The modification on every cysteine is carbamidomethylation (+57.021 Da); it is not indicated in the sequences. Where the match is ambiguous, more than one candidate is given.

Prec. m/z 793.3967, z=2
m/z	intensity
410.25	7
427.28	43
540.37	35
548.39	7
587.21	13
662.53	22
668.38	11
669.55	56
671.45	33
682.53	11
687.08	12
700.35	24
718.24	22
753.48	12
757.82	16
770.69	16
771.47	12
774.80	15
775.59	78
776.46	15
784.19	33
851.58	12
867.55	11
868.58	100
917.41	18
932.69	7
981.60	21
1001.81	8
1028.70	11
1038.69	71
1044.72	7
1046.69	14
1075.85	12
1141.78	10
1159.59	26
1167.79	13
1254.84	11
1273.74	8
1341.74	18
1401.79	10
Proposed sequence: MLSSEGLAQELNQR(+10)
Posterior probability: 0.99
Mods: a heavy SILAC label on R14
Elemental formula: C58[13C]6H110N16[15N]4O24S
Theoretical neutral mass: 1584.7805 Da
Error: -1.1 ppm
Matched intensity: 70%
Protein's organism: Staphylococcus aureus
Precursor neutral mass: 1584.779 Da
Stretches of unproven order: M1-L2, A8-Q9
Annotation:
* 410.25 = y3-NH3
* 427.28 = y3
* 540.37 = y4
* 548.39 = b5
* 587.21 = b6-H2O
* 662.53 = y12-H2O^2+
* 669.55 = y5
* 671.45 = y12^2+
* 700.35 = b7-H2O
* 718.24 = b7
* 784.19 = precursor-H2O^2+
* 851.58 = y7-NH3
* 868.58 = y7
* 917.41 = b9
* 981.60 = y8
* 1038.69 = y9
* 1046.69 = b10
* 1159.59 = b11
* 1167.79 = y10
* 1254.84 = y11
* 1273.74 = b12
* 1341.74 = y12
* 1401.79 = b13

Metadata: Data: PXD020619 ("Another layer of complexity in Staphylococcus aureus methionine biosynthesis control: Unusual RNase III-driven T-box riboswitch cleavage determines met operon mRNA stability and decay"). The sample comes from Staphylococcus aureus subsp. aureus str. Newman. The protease used was trypsin. Fragments were measured at unit resolution, so match them within 0.5 m/z.